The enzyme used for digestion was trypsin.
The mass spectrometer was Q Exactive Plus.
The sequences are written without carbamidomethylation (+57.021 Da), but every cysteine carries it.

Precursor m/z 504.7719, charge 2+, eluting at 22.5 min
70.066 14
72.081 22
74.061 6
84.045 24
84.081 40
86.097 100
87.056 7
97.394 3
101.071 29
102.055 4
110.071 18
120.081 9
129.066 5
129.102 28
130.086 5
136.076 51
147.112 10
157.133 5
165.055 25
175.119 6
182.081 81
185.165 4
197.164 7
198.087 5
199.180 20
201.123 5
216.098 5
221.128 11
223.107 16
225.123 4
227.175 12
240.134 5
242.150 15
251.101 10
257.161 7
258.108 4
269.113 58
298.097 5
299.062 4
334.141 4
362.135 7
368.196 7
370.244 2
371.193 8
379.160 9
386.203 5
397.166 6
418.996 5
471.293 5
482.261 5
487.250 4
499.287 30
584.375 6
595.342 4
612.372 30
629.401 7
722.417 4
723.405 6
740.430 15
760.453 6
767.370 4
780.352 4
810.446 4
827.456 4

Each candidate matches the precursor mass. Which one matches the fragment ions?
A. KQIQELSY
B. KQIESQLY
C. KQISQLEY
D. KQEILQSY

Answer D: KQEILQSY. Count of matched b and y ions: 6 for A, 5 for B, 4 for C and 8 for D.

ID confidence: 99%
Peak labels: 84.045: E-H2O immonium | 84.081: K-NH3 immonium | 86.097: L/I immonium | 101.071: Q immonium | 102.055: E immonium | 136.076: Y immonium | 182.081: y1 | 198.087: int. QS-H2O | 199.180: int. IL-CO | 216.098: int. QS | 227.175: int. IL | 240.134: b2-NH3 | 242.150: int. LQ | 251.101: y2-H2O | 257.161: b2 | 258.108: int. QE | 269.113: y2 | 368.196: b3-H2O | 371.193: int. QEI | 379.160: y3-H2O | 386.203: b3 | 471.293: a4 | 482.261: b4-NH3 | 499.287: b4 | 584.375: a5 | 595.342: b5-NH3 | 612.372: b5 | 722.417: b6-H2O | 723.405: b6-NH3 | 740.430: b6 | 827.456: b7